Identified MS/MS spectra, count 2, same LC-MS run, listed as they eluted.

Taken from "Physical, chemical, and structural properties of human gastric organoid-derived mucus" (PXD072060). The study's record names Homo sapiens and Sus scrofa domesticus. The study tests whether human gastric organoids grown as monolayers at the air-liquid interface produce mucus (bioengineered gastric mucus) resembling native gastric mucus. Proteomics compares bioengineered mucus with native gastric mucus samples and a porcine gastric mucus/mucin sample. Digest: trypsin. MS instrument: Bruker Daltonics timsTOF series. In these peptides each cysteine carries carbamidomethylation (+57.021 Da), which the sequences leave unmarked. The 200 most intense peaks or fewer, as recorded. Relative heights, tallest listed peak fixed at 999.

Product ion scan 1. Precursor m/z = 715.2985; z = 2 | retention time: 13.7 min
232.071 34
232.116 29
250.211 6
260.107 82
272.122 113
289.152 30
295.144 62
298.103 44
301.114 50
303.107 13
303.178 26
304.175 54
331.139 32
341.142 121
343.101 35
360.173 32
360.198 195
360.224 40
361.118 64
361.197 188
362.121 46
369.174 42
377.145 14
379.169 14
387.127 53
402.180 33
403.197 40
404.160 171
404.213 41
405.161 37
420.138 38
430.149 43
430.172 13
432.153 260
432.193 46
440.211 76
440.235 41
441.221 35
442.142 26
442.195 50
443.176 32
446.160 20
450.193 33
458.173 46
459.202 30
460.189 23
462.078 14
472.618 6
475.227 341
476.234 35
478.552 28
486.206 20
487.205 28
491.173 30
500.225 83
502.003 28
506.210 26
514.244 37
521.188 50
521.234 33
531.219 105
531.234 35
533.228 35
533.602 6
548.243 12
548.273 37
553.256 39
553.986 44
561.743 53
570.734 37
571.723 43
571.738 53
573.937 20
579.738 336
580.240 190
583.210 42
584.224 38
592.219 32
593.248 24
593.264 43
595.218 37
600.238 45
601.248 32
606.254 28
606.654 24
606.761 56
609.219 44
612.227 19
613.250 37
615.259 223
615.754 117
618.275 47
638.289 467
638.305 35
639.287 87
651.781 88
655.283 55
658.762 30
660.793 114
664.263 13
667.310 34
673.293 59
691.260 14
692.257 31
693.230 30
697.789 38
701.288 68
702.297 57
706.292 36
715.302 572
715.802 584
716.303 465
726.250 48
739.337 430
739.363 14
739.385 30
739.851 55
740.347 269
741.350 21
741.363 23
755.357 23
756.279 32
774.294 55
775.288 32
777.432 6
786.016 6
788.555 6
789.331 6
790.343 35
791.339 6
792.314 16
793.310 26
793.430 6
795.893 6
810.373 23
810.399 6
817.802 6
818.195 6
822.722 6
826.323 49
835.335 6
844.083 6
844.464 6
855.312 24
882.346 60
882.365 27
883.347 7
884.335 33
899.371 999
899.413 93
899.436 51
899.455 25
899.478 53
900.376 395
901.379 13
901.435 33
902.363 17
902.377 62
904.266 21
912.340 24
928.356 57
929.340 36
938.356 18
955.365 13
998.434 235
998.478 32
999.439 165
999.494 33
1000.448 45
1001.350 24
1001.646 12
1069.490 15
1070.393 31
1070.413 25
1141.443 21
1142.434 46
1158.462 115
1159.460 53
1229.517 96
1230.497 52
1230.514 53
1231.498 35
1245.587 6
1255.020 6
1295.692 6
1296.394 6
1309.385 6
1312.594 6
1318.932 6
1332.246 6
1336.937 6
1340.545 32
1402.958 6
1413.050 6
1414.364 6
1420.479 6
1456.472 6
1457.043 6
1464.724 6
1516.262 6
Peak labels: y_2 = 303.178; y_3 = 360.198; y_4 = 475.227; y_5 = 638.289; y_6 = 739.337; y_7 = 899.371; y_7^2 = 450.193; y_8 = 998.434; y_9 = 1158.462; y_9^2 = 579.738; y_10 = 1229.517; y_10^2 = 615.259; b_3 = 272.122; b_4 = 432.153; b_5 = 531.219; b_6 = 691.260; b_7 = 792.314; b_8 = 955.365; b_9 = 1070.393; y_7-NH3 = 882.346; y_9-NH3 = 1141.443; y_9-H2O^2 = 570.734; y_10-H2O^2 = 606.254; y_11-H2O = 1340.545; b_7-H2O = 774.294; a_4 = 404.160; precursor-H2O^2 = 706.292; int CV = 260.107; int N(+0.98)GQ = 301.114; int EAC = 361.118; int CVC = 420.138; int EACV = 460.189; int ACVC = 491.173; int CVCT = 521.188; a_4 isotope = 405.161; y_4 isotope = 476.234; y_9^2 isotope = 580.240; y_5 isotope = 639.287; y_7-NH3 isotope = 883.347; y_8 isotope = 999.439; y_8 2nd isotope = 1000.448; y_9 isotope = 1159.460; y_10 isotope = 1230.514
What it could be:
  AEACVCTYN(+0.98)GQR 99%
Modifications: deamidation on N9; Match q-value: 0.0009; Species: Homo sapiens

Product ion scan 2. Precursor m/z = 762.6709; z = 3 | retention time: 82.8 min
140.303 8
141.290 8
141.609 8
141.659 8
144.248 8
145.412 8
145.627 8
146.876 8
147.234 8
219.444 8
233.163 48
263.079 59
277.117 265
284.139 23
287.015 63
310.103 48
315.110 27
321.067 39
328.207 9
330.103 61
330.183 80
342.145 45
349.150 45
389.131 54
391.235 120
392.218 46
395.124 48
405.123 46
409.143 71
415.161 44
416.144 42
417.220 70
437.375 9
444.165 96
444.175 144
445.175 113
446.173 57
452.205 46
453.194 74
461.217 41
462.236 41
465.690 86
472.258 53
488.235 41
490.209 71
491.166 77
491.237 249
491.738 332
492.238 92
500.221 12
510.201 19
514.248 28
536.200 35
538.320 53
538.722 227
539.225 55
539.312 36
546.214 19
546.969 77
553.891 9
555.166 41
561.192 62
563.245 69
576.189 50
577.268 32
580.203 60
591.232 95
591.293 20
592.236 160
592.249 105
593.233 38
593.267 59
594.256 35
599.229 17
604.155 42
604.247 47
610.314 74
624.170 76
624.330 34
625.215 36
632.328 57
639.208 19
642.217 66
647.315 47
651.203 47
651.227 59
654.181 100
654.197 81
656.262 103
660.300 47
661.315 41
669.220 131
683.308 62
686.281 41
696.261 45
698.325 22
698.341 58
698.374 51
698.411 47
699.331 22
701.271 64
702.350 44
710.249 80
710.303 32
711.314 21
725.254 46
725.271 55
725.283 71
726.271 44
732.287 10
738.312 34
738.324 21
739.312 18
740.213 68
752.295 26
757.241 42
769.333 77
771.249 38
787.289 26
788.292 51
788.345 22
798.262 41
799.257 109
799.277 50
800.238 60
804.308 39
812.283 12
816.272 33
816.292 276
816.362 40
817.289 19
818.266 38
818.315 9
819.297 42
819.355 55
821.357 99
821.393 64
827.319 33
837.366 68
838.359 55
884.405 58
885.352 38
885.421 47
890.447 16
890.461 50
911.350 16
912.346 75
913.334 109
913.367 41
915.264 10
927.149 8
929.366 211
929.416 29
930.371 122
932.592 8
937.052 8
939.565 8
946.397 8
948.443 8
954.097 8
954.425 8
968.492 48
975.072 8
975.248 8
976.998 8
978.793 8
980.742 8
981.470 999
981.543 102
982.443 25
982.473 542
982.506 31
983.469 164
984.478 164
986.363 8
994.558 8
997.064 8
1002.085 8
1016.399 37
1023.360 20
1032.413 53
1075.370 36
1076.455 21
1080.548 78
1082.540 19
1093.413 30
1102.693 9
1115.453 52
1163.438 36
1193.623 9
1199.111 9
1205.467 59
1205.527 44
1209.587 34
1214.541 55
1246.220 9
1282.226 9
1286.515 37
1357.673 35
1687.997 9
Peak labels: y_3 = 391.235; y_5 = 698.341; y_6 = 884.405; y_7 = 981.470; y_7^2 = 491.237; y_8 = 1080.548; y_9 = 1209.587; b_2 = 321.067; b_4 = 555.166; b_5 = 669.220; b_6 = 816.292; b_7 = 929.366; b_8 = 1076.455; b_9 = 1205.467; b_5-H2O = 651.203; b_6-H2O = 798.262; b_6-NH3 = 799.257; b_7-H2O = 911.350; b_7-NH3 = 912.346; b_10-H2O = 1286.515; a_6 = 788.292; int FSN = 349.150; int SNFI = 462.236; int PWCFF = 738.312; y_7^2 isotope = 491.738; y_7^2 2nd isotope = 492.238; int PWCFF isotope = 739.312; b_6 isotope = 817.289; b_7 isotope = 930.371; y_7 isotope = 982.473; y_7 2nd isotope = 983.469; y_7 3rd isotope = 984.478
What it could be:
  CCFSNFIFEVPWCFFPK as its M+1 isotope 99%
Modifications: only the fixed ones; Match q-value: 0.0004; Species: Homo sapiens